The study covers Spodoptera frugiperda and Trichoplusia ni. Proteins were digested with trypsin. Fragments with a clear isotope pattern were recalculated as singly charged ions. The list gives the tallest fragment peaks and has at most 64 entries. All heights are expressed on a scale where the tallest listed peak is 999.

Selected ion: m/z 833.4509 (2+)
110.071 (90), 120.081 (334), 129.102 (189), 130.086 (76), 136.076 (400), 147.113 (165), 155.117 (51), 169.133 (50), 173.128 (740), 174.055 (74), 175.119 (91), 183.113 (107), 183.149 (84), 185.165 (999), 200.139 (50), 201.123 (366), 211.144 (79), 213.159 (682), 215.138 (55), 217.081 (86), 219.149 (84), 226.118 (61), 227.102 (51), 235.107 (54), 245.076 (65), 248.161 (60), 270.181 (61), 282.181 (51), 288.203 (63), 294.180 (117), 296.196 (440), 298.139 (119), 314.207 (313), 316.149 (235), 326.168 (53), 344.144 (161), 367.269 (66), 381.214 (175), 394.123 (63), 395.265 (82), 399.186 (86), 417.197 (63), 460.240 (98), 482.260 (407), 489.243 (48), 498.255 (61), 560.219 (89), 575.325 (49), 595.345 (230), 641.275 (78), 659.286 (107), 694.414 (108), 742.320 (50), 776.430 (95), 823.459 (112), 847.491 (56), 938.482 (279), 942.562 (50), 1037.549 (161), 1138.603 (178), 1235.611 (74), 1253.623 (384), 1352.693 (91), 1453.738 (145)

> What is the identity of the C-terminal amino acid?
Residue: lysine (K).

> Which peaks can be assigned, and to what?
y1 +K at 147.113, y2 +F at 294.180, y3 +S at 381.214, y4 +T at 482.260, y5 +I at 595.345, y6 +V at 694.414, y7 +E at 823.459, y8 +D at 938.482, y9 +V at 1037.549, y10 +T at 1138.603, y11 +D at 1253.623, y12 +V at 1352.693, y13 +T at 1453.738, b2 +LV at 213.159, b3 +T at 314.207, y1-H2O at 129.102, y1-NH3 at 130.086, y11-H2O at 1235.611, b3-H2O at 296.196, b4-H2O at 395.265, a2 at 185.165, internal VT-CO at 173.128, internal VT-H2O at 183.113, internal VT at 201.123, internal IT at 215.138, internal DT at 217.081, internal SF at 235.107, internal DE at 245.076, internal TVD-H2O at 298.139, internal TVD at 316.149, internal VDE at 344.144, internal TVDT at 417.197, imm F at 120.081

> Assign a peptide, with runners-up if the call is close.
LVTVDTVDEVITSFK
How sure: 0.99

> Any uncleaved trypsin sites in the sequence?
No missed sites.

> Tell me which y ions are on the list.
y1, y2, y3, y4, y5, y6, y7, y8, y9, y10, y11, y12 and y13.

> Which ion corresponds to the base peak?
m/z 185.165 is assigned as a2, that is, the first 2 residues (LV), charge 1+, minus CO.